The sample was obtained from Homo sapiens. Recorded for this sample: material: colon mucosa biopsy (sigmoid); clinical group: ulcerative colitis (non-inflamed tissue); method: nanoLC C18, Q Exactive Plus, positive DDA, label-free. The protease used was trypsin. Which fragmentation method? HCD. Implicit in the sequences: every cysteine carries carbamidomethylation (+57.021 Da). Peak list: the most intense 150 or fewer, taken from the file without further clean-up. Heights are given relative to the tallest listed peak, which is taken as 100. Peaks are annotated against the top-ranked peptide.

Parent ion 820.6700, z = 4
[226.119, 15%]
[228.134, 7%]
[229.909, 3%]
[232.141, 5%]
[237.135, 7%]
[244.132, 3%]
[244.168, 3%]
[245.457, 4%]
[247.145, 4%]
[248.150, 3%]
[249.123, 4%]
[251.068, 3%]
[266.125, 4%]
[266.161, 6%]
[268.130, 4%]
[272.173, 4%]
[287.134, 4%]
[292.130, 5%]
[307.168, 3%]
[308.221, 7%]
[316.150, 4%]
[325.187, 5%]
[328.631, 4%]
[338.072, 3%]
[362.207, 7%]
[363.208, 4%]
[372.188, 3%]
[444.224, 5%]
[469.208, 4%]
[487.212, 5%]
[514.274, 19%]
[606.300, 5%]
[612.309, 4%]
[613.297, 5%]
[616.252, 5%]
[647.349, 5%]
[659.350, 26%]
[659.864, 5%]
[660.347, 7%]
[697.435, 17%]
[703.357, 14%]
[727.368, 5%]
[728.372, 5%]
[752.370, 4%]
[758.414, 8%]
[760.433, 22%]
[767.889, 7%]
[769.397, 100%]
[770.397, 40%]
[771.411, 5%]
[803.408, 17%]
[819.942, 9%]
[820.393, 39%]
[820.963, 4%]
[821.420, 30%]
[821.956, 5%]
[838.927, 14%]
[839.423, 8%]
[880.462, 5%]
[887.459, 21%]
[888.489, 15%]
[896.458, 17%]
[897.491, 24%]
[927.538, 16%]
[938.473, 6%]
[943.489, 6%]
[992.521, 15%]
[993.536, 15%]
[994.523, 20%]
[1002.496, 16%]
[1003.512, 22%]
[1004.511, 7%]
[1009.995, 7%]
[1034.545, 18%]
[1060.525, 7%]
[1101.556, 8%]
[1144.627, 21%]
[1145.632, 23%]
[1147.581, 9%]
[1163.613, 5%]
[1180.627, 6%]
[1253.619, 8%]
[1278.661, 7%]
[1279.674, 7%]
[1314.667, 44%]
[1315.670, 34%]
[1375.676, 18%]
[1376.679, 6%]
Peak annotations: 769.397 is y(8), 770.397 is y(8) 13C, 897.491 is y(9), 760.433 is b(6), 1003.512 is b(8), 514.274 is y(5), 1375.676 is b(12), 1034.545 is y(10), 803.408 is y(16)++, 888.489 is b(7), 226.119 is internal PQ, 703.357 is y(14)++, 838.927 is y(17)++, 1147.581 is b(10), 1101.556 is y(22)-NH3++, 839.423 is y(17)++ 13C, 1009.995 is y(20)++, 1060.525 is b(9), 228.134 is internal NI, 767.889 is y(15)++, 1004.511 is b(8) 13C, 943.489 is y(19)-H2O++, 266.161 is internal HK, 1376.679 is b(12) 13C, 880.462 is y(9)-NH3, 232.141 is y(2), 292.130 is internal YQ, 647.349 is b(5), 659.864 is y(13)++, 752.370 is y(8)-NH3, 249.123 is y(5)-NH3++, 266.125 is internal QH, 316.150 is internal SLD, 372.188 is internal SGVQ
Best match: KIYQNIQDGSLDLNAAESGVQHKPSAPQGGR with an M+1 precursor
Confidence: 0.90
Modifications: none | Backbone bonds with an ion: 18 of 30 | Protein match: Ras-related protein Rab-14 (RAB14, P61106) | Protein's organism: Homo sapiens | Measured neutral mass: 3278.651 Da (M+1 peak) | Stretches of unproven order: K1-N5, L13-N14, G19-Q21, P24-A26, P27-G29, G30-R31